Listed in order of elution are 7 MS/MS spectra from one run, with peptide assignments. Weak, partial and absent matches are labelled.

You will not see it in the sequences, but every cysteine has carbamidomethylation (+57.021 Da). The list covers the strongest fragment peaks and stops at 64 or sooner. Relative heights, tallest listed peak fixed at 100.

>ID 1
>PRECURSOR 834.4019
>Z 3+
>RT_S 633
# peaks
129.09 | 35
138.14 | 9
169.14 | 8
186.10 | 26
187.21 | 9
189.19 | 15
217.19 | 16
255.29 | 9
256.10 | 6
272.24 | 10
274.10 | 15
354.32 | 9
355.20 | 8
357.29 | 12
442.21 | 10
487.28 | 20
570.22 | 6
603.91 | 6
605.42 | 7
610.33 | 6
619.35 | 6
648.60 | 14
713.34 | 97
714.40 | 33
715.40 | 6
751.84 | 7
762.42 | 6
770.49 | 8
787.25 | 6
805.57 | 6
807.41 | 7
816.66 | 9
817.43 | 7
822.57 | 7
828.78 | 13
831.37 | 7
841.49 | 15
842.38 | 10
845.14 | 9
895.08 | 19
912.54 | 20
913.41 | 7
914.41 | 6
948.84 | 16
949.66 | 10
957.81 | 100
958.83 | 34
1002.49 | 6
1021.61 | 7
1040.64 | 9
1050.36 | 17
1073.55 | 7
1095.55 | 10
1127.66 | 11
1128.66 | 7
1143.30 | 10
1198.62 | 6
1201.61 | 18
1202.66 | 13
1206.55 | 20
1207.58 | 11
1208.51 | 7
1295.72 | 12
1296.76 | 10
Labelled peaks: 957.81 y18++, 713.34 y6, 714.40 y6 M+1, 912.54 y8, 1206.55 b12, 487.28 y4, 895.08 b18++, 1050.36 y20++, 217.19 b2, 841.49 y7, 189.19 a2, 274.10 b3, 648.60 y12++, 828.78 precursor-H2O+++, 1295.72 y12, 357.29 y6++, 1127.66 y10, 272.24 y2, 1296.76 y12 M+1, 1143.30 y22++, 842.38 y7 M+1, 442.21 b5-H2O, 845.14 y16++, 816.66 y15++, 1040.64 y9, 1128.66 y10 M+1, 807.41 y15-H2O++, 913.41 y8 M+1, 831.37 b17++, 570.22 b6-H2O, 805.57 y23+++, 1198.62 y11, 762.42 y22+++, 603.91 b12++
Candidate peptides:
#1 SEGEGKPQGEGKPASQAKPESQPR with a sodium ion in place of a proton (+21.982 Da) (unlocalised) [0.90]
Measured neutral mass: 2500.184 Da

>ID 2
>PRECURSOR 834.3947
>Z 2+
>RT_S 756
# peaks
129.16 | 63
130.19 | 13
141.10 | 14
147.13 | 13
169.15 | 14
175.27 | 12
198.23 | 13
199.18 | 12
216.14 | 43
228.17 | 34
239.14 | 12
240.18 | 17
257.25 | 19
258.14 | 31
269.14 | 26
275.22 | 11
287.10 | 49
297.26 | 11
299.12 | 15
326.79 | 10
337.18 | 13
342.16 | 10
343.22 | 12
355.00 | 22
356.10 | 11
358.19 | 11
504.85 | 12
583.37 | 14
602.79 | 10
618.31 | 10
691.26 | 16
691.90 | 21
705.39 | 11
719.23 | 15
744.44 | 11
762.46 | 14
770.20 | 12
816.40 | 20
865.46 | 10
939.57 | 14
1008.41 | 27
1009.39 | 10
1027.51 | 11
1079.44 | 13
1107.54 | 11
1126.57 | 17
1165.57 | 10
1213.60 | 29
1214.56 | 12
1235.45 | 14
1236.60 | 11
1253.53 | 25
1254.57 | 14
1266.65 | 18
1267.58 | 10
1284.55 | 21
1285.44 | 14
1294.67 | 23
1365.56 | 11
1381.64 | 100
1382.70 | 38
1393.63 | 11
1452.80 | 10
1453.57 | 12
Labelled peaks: 1381.64 y13, 129.16 y1-H2O, 287.10 b3, 216.14 b2, 1382.70 y13 M+1, 258.14 y2-NH3, 1213.60 y11, 269.14 b3-H2O, 1294.67 b13, 1284.55 y12, 257.25 y2-H2O, 1266.65 y12-H2O or a13, 1126.57 y10, 691.26 y13++, 1285.44 y12 M+1, 198.23 b2-H2O, 147.13 y1, 1214.56 y11 M+1, 1393.63 b14, 275.22 y2, 1165.57 b12, 865.46 y7, 1452.80 y14
Candidate peptides:
#1 SKAPASSSSNPEEVQK with a sodium ion in place of a proton (+21.982 Da); the site is not settled [0.90]
Measured neutral mass: 1666.775 Da

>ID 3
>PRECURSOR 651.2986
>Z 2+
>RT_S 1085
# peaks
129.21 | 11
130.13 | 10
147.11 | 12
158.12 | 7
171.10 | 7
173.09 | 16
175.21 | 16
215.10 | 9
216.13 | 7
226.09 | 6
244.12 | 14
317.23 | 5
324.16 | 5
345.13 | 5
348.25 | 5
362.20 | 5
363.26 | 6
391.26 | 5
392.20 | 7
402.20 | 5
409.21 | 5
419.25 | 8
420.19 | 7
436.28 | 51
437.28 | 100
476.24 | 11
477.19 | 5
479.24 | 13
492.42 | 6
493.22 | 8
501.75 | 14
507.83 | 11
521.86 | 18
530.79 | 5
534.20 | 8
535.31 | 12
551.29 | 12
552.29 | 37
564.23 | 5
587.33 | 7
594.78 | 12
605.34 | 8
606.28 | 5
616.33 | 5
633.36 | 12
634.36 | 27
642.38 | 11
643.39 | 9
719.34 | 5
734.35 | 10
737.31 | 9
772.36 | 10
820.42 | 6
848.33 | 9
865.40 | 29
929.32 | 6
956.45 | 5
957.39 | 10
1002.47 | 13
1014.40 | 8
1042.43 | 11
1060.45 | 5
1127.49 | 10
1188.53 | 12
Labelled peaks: 437.28 b4, 436.28 y4-H2O, 865.40 y7, 521.86 b9++, 501.75 y8++, 1002.47 y8, 594.78 y10++, 1188.53 y10, 147.11 y1, 129.21 y1-H2O, 642.38 precursor-H2O++, 1042.43 b9, 957.39 a8, 1127.49 a10, 734.35 y6, 848.33 b7, 1014.40 a9, 605.34 y5, 419.25 b4-H2O, 587.33 y5-H2O, 171.10 b2, 820.42 a7, 317.23 y3, 409.21 a4
Candidate peptides:
#1 IGEHMEEHGIK + a sodium ion in place of a proton (+21.982 Da) (site open) [0.90]
Measured neutral mass: 1300.583 Da

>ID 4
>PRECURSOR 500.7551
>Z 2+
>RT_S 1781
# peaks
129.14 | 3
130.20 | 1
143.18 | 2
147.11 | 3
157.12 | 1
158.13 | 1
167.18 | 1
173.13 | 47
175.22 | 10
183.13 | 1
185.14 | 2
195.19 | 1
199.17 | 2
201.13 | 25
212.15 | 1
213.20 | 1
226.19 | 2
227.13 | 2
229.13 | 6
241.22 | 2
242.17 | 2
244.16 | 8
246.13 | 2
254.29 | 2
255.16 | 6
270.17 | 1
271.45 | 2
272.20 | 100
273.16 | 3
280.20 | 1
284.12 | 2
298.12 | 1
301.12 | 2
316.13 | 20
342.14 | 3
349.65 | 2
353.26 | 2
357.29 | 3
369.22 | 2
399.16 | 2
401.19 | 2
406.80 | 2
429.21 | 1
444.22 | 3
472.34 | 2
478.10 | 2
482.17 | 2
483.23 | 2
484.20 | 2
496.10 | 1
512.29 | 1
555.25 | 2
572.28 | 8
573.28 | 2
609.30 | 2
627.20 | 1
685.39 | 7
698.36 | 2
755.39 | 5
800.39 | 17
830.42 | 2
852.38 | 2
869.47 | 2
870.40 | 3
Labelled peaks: 272.20 y2, 173.13 a2, 201.13 b2, 316.13 b3, 800.39 y7, 175.22 y1, 572.28 y5, 685.39 y6, 255.16 y2-NH3, 444.22 y4, 573.28 y5 M+1
Candidate peptides:
#1 SLDLQGDPR [0.99]
Modifications: none
Measured neutral mass: 999.496 Da

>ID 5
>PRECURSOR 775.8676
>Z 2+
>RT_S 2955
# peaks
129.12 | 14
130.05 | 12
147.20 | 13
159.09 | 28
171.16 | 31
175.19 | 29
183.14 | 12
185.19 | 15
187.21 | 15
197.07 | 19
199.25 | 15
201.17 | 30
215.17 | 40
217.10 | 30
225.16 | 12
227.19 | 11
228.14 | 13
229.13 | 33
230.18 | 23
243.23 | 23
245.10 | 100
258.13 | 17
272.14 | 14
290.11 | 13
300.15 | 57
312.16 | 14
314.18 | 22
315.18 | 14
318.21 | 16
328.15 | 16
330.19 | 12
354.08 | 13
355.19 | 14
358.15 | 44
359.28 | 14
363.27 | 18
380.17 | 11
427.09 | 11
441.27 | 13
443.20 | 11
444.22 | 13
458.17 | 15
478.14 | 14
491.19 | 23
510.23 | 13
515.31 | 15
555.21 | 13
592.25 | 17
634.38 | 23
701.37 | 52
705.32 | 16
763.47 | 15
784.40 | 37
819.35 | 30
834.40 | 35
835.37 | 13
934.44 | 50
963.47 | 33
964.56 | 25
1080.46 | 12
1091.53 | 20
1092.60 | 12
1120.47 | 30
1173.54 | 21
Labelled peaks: 358.15 b3, 834.40 y7, 229.13 b2, 963.47 y8, 201.17 a2, 175.19 y1, 964.56 y8 M+1, 634.38 y5, 763.47 y6, 359.28 y3, 441.27 b4-H2O, 835.37 y7 M+1, 330.19 a3
Candidate peptides:
#1 LDETQ(deam)EAEFQALR [0.90]
Modifications: deamidation on Q5
Measured neutral mass: 1549.721 Da

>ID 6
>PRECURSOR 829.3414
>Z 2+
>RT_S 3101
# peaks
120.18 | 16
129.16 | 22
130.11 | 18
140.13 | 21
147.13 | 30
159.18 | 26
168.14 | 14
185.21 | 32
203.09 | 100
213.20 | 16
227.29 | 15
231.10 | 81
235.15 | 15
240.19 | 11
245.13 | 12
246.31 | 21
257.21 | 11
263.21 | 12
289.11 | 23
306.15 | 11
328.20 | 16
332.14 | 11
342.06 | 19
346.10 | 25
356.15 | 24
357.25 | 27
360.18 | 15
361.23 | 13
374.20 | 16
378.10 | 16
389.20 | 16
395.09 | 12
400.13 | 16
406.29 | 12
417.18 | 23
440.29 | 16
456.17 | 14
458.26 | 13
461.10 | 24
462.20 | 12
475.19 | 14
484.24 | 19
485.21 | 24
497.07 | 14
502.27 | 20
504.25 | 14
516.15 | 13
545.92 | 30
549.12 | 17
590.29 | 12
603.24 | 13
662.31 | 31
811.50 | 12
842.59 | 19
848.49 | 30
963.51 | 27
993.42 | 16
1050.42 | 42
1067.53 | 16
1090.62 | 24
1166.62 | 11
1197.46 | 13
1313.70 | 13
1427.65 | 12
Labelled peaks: 203.09 a2, 231.10 b2, 147.13 y1, 129.16 y1-H2O, 328.20 b3-NH3, 374.20 a4, 213.20 b2-H2O, 120.18 imm F, 475.19 y4, 458.26 y4-NH3, 603.24 y5, 516.15 b5, 245.13 y2-NH3
Candidate peptides:
#1 TENGNM(ox)FEDQNVDK picked at isotope +1 [0.60]
#2 TEN(deam)GNM(ox)FEDQNVDK [0.20]
Measured neutral mass: 1656.668 Da (M+1 peak)

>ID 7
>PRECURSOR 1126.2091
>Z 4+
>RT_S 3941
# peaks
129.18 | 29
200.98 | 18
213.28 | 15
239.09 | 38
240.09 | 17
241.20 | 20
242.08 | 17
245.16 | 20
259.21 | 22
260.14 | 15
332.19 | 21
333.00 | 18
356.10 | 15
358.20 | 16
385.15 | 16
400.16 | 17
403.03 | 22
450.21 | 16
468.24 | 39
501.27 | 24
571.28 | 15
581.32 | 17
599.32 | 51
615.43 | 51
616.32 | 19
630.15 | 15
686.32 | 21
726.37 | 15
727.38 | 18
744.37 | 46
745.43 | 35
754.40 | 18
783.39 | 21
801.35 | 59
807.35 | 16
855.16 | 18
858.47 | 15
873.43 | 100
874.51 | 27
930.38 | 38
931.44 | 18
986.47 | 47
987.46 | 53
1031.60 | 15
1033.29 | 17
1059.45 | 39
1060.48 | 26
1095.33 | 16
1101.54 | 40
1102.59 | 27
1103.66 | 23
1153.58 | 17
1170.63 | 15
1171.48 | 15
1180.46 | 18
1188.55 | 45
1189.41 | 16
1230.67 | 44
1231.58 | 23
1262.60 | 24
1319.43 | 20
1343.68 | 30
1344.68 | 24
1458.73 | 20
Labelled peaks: 873.43 y7, 801.35 b7, 987.46 y16++, 615.43 y5, 599.32 b5, 986.47 y8, 744.37 y6, 1188.55 y20++ or b10, 1230.67 y10, 1101.54 y9, 1059.45 b9, 468.24 b4, 239.09 b2, 930.38 b8, 1343.68 y11, 129.18 y1-H2O, 1102.59 y9 M+1, 874.51 y7 M+1, 1060.48 b9 M+1, 501.27 y4, 1344.68 y11 M+1, 1231.58 y10 M+1, 686.32 b6, 783.39 b7-H2O, 1458.73 y12, 616.32 y5 M+1, 727.38 y6-NH3, 931.44 b8 M+1, 581.32 b5-H2O, 400.16 y3, 450.21 b4-H2O, 571.28 a5, 1171.48 b10-NH3, 726.37 y6-H2O
Candidate peptides:
#1 HTTQMSDEEEDDDGCDLFADSEKEEEDIEDIEENTRPK picked at isotope +1 [0.99]
Modifications: only the fixed ones
Measured neutral mass: 4500.807 Da (M+1 peak)

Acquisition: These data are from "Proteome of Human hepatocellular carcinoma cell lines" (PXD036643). Sample species: Homo sapiens. Cells lysed in T-PER with sonication, FASP trypsin digestion, high-pH reversed-phase tip fractionation into six fractions; nanoLC C18 80-min gradient on Orbitrap Fusion Lumos, DDA with HCD and ion-trap MS2. The sample: run type: fraction series; strain: HCCLM3; material: cultured cells; health: hepatocellular carcinoma; medium: DMEM with 10% fetal bovine serum; extract: whole-cell lysate tryptic peptides, high-pH reversed-phase fractionated; fraction: 1. Protein digestion was performed with trypsin. Fragmentation by HCD. The fragment scans are low resolution (about ±0.5 m/z).